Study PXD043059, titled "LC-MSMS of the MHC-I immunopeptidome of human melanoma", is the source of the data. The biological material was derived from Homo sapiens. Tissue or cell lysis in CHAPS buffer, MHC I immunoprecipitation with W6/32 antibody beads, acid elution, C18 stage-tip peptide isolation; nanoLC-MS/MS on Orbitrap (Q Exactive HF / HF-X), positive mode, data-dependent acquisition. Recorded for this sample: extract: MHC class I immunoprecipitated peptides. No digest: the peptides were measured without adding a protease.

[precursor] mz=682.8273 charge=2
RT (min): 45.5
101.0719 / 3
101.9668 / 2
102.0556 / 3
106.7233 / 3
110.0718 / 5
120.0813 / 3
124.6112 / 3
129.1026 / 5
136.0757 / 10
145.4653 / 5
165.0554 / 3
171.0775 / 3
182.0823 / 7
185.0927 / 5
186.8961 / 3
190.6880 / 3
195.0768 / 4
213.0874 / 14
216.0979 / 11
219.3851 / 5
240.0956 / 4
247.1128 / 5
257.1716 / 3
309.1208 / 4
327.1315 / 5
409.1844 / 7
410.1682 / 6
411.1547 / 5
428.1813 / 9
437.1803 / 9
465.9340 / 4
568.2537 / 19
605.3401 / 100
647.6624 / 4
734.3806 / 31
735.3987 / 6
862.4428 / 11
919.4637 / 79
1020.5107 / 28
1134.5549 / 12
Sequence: ETNTGQEPRGLY
How sure: very high
Modifications: none
Theoretical neutral mass: 1363.6368 Da
Mass error: +2.4 ppm
Intensity explained: 71%
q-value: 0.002
Source protein: Serine--tRNA ligase, mitochondrial (SARS2, Q9NP81)
Position in protein: 332-343
Measured neutral mass: 1363.640 Da
Residues the ladder does not order: E1-T2, P8-L11
Fragment assignments:
101.0719 / 3 <imm Q>
101.9668 / 2 <?>
102.0556 / 3 <a1>
106.7233 / 3 <?>
110.0718 / 5 <?>
120.0813 / 3 <?>
124.6112 / 3 <?>
129.1026 / 5 <?>
136.0757 / 10 <imm Y>
145.4653 / 5 <?>
165.0554 / 3 <?>
171.0775 / 3 <?>
182.0823 / 7 <y1>
185.0927 / 5 <?>
186.8961 / 3 <?>
190.6880 / 3 <?>
195.0768 / 4 <?>
213.0874 / 14 <b2-H2O>
216.0979 / 11 <internal TN>
219.3851 / 5 <?>
240.0956 / 4 <?>
247.1128 / 5 <?>
257.1716 / 3 <?>
309.1208 / 4 <?>
327.1315 / 5 <b3-H2O>
409.1844 / 7 <?>
410.1682 / 6 <?>
411.1547 / 5 <?>
428.1813 / 9 <b4-H2O>
437.1803 / 9 <?>
465.9340 / 4 <?>
568.2537 / 19 <?>
605.3401 / 100 <y5>
647.6624 / 4 <?>
734.3806 / 31 <y6>
735.3987 / 6 <?>
862.4428 / 11 <y7>
919.4637 / 79 <y8>
1020.5107 / 28 <y9>
1134.5549 / 12 <y10>